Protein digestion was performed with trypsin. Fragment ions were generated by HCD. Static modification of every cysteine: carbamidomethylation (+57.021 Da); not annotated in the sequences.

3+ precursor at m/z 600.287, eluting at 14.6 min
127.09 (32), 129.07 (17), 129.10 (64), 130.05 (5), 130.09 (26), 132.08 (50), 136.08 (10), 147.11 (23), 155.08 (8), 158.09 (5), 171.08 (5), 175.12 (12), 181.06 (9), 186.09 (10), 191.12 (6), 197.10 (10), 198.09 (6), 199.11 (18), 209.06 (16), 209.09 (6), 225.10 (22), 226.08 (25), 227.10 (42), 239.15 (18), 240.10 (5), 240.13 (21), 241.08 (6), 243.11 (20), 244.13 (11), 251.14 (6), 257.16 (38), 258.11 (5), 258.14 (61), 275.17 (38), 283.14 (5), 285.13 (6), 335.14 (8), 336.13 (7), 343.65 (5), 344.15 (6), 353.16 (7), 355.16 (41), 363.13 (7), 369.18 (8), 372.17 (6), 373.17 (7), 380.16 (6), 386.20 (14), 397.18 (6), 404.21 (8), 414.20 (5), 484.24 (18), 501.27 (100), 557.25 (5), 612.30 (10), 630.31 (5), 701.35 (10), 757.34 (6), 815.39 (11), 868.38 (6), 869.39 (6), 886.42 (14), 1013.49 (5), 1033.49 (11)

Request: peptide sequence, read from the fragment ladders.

Precursor (3+) at m/z 600.287: neutral mass 1797.839 Da.

y ions: C-terminus first, starting mass water plus a proton (19.018):
y1 147.11: +128.09 = K
y2 275.17: +128.06 = Q
y3 404.21: +129.04 = E
y4 501.27: +97.06 = P
y5 630.31: +129.04 = E
y6 701.35: +71.04 = A
y7 815.39: +114.04 = N
y8 886.42: +71.03 = A
y9 1033.49: +147.07 = F
Between the last y ion and the whole peptide (MH+): 765.36 = a stretch of undetermined residues

b ions: N-terminus first, starting mass one proton (1.007):
b2 243.11: +242.10 = a gap, perhaps N + Q
b3 414.20: +171.09 = K(+43.01)

b 414.20 plus y 1033.49 differs from the neutral mass plus two protons by 352.16 = a stretch of undetermined residues

Reading, N- to C-terminus: [242.10 Da]K(carb)[352.16 Da]FANAEPEQK (unresolved stretches are given as masses).

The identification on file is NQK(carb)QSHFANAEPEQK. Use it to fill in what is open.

NQ weighs 242.102, for the gap of 242.10.
QSH weighs 352.150, for the gap of 352.16.
Its calculated mass is 1797.839 Da, and the precursor gives 1797.839.

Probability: 90%
Marked peaks:
- y1, 147.11
- y2, 275.17
- y3, 404.21
- y4, 501.27
- y4^2+, 251.14
- y5, 630.31
- y6, 701.35
- y7, 815.39
- y8, 886.42
- y9, 1033.49
- b2, 243.11
- b3, 414.20
- y1-H2O, 129.10
- y1-NH3, 130.09
- y2-H2O, 257.16
- y2-NH3, 258.14
- y3-H2O, 386.20
- y4-NH3, 484.24
- y5-H2O, 612.30
- y8-NH3, 869.39
- b2-H2O, 225.10
- b2-NH3, 226.08
- b3-NH3, 397.18
- int. AN-CO, 158.09
- int. AN, 186.09
- int. EP-CO, 199.11
- int. EP-H2O, 209.09
- int. EP, 227.10
- int. EQ-H2O, 240.10
- int. EQ, 258.11
- int. HF, 285.13
- int. QSH, 353.16
- int. PEQ, 355.16
- int. SHF, 372.17